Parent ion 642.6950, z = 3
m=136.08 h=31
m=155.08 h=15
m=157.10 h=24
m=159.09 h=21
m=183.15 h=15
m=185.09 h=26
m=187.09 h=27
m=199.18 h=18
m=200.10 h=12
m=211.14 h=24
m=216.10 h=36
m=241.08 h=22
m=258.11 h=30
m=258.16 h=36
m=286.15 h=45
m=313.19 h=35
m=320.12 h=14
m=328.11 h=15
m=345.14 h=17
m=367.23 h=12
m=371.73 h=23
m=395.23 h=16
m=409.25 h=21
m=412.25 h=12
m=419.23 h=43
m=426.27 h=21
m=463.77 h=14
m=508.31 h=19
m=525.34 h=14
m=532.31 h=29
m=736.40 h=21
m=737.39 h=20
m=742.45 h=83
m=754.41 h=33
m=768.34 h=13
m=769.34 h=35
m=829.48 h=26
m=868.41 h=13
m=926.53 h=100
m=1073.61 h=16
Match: QAILVNDVFPSPLITGNK
Reliability: very strong
Chemical formula: C88H144N22O26 | Precursor error: +0.5 ppm | Matched intensity: 61% | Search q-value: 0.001 | Measured neutral mass: 1925.063 Da | Order not shown by the fragments: Q1-A2, N6-D7, P12-L13, T15-K18
Marked peaks: 157.10 int PS-CO | 183.15 int PL-CO | 185.09 int PS | 200.10 b2 | 211.14 int PL | 313.19 b3 | 371.73 y7 2+ | 395.23 int PSPL | 409.25 b4-NH3 | 419.23 y4 | 426.27 b4 | 463.77 y9 2+ | 508.31 b5-NH3 | 525.34 b5 | 532.31 y5 | 736.40 b7-H2O | 737.39 b7-NH3 | 742.45 y7 | 754.41 b7 | 829.48 y8 | 926.53 y9 | 1073.61 y10

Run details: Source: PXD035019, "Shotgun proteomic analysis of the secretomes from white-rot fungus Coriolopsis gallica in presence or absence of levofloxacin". In terms of species, the sample is from Coriolopsis gallica. Experimental condition: strain: CLBE55 (BRFM 3473); material: culture supernatant (secretome); medium: M7 medium with 300 µM CuSO4. Digestion enzyme: trypsin. Mass spectrometer used: Q Exactive HF.